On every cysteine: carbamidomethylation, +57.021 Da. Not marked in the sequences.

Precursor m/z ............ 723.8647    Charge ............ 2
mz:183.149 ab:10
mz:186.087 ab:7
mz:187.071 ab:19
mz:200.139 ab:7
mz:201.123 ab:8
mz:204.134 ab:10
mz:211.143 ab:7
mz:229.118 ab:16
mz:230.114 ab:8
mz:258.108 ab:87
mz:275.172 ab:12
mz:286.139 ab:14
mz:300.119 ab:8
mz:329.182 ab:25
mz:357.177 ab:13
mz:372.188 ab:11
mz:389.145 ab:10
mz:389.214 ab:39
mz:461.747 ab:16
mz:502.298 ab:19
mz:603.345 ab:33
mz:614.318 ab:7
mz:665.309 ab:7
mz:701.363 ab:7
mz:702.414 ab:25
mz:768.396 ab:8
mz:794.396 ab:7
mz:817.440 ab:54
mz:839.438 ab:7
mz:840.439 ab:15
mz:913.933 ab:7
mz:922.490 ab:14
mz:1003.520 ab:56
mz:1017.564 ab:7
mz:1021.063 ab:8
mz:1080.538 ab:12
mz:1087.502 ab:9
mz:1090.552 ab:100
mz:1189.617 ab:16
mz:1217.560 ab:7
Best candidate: AGEVSWDVTLNAGK (0.99)
Error: -0.1 ppm
Explained intensity: 77%
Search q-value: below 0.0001
Protein: Mucoidy inhibitor-like protein (CTHT_0030960, G0S473)
Protein positions: 749-762
Taxon: Chaetomium thermophilum
Neutral mass: 1445.715 Da
Order not fixed by the main ion series: A1-E3, G13-K14
Peak annotations: 1090.552 (y10+), 258.108 (b3+), 1003.520 (y9+), 817.440 (y8+), 389.214 (y4+), 603.345 (y6+), 329.182 (a4+), 702.414 (y7+), 502.298 (y5+), 187.071 (GE internal), 229.118 (EV internal), 1189.617 (y11+), 286.139 (GEV internal), 357.177 (b4+), 275.172 (y3+), 372.188 (y4-NH3+), 204.134 (y2+), 389.145 (SWD internal), 201.123 (VT internal), 230.114 (a3+), 186.087 (NA internal)

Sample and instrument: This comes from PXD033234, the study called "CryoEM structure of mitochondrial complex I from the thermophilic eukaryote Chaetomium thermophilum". Taxonomy: Thermochaetoides thermophila. Sample details: material: purified mitochondrial complex I. Proteolytic enzyme: trypsin. The instrument in this experiment was Orbitrap Fusion Lumos; ions were fragmented by HCD.